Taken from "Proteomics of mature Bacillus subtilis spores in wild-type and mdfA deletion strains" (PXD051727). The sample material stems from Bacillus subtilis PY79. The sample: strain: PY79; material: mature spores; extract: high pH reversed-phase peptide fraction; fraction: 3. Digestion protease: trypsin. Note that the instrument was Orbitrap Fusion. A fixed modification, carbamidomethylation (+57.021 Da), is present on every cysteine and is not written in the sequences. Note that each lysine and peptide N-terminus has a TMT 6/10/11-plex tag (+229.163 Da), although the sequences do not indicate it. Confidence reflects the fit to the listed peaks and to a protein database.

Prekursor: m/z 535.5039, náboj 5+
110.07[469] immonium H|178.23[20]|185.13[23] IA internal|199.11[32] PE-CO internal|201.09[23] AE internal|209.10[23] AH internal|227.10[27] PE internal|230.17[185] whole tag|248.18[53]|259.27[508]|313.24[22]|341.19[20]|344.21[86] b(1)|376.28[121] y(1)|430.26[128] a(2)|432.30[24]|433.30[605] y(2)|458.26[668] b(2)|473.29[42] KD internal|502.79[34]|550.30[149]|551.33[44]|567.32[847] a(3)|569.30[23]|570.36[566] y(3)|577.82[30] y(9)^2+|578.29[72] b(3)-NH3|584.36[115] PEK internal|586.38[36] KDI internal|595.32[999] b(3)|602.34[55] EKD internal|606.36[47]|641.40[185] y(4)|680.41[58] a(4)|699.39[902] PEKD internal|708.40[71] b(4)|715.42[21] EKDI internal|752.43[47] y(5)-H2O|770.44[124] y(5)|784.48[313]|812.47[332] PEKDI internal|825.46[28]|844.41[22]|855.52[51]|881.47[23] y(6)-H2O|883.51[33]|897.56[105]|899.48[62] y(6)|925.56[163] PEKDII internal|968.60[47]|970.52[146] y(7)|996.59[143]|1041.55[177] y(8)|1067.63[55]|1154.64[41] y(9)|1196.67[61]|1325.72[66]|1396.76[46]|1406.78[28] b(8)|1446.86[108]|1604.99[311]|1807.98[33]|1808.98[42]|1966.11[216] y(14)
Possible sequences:
* NNHIPEKDIIAAEEAHGK (0.99)
Mods: only the fixed ones
Error: -0.9 ppm
Share of listed intensity explained: 76%
Bond coverage: 14 of 17
Protein: Uncharacterized protein YoyE (yoyE, C0H432)
Residues: 15-32